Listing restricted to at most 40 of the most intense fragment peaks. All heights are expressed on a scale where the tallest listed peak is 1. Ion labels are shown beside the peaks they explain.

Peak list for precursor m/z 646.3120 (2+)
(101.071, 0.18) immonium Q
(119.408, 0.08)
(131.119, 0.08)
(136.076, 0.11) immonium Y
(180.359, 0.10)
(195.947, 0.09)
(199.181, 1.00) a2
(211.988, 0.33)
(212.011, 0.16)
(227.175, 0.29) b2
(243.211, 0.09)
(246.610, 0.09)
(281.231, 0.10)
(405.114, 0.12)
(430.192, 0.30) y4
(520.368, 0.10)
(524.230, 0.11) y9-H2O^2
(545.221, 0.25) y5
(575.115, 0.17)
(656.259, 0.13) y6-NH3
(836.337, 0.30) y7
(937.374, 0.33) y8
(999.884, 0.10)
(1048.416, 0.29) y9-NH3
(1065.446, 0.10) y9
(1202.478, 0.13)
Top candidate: IIQTYQDEN[-17.0265]GK
Conf.: fair
Neutral mass: 1290.609 Da

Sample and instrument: Derived from Bacillus subtilis subsp. subtilis str. 168. Conditions of this sample: strain: 168. The digestion used trypsin. The mass spectrometer used for acquisition was Q Exactive.